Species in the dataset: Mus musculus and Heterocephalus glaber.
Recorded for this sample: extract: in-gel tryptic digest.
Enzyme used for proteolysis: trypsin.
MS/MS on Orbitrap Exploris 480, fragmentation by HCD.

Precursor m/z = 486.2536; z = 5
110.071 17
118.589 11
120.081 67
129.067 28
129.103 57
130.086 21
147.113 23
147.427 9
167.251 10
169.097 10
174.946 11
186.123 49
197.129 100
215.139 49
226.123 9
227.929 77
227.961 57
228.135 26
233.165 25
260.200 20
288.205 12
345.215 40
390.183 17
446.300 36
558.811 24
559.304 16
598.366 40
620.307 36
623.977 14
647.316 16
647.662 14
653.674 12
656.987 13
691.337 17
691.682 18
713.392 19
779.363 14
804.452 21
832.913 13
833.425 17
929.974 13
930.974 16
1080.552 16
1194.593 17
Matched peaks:
ion	m/z
y1 +K	147.113
y2 +L	260.200
y4 +SV	446.300
y6 2+ +DK	345.215
y7 +D	804.452
y9 +FE	1080.552
y10 +N	1194.593
y14 2+	832.913
y16 2+ +GH	929.974
y16 3+	620.307
y18 3+ +NV	691.337
y1-H2O	129.103
y1-NH3	130.086
b8-NH3	833.425
a2	215.139
immonium H	110.071
immonium F	120.081
Peptide: EIINVGHSFHVNFEDDKSVLK [99%]
Calculated monoisotopic mass: 2426.2230 Da
Bonds covered: 10 of 20
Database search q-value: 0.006
Measured neutral mass: 2426.232 Da